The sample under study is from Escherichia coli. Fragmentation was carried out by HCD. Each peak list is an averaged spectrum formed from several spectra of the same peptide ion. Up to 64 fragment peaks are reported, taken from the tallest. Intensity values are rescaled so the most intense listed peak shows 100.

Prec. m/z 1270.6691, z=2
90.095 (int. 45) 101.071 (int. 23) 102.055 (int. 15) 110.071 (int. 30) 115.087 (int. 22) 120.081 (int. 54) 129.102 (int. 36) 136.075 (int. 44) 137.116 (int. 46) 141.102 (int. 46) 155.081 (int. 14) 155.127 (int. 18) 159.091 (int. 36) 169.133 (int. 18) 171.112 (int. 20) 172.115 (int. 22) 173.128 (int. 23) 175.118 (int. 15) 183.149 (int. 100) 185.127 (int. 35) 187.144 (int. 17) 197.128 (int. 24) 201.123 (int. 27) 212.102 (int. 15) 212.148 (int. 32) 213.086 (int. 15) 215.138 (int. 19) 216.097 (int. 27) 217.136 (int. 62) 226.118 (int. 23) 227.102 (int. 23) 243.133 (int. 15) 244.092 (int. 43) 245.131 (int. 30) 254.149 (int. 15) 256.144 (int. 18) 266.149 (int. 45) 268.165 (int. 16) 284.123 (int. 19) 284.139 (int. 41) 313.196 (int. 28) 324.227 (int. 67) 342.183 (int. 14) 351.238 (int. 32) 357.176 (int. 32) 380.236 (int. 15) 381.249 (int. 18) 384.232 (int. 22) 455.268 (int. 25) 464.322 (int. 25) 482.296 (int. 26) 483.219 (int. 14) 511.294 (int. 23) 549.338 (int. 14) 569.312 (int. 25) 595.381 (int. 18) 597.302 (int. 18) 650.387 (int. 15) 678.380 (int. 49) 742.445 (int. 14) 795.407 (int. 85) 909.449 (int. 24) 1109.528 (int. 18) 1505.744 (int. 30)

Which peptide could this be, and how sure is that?
MIPAPLLGEIPWLAENPENAATGK[+8.0142]
ID confidence: high, 99%

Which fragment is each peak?
immonium E at 102.06; y1-H2O at 137.12; y1 at 155.13; immonium W at 159.09; y2 at 212.15; a2 at 217.14; b2 at 245.13; internal PAP at 266.15; y3 at 313.20; internal PLL at 324.23; b3 at 342.18; internal PLLG at 381.25; y4 at 384.23; y5 at 455.27; internal PENAA at 483.22; internal PAPLLG at 549.34; y6 at 569.31; internal PWLAE at 597.30; y8 at 795.41; y9 at 909.45; y11 at 1109.53; y14 at 1505.74

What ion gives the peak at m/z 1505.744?
The signal at m/z 1505.744 corresponds to y14, namely the last 14 residues (PWLAENPENAATGK), charge 1+.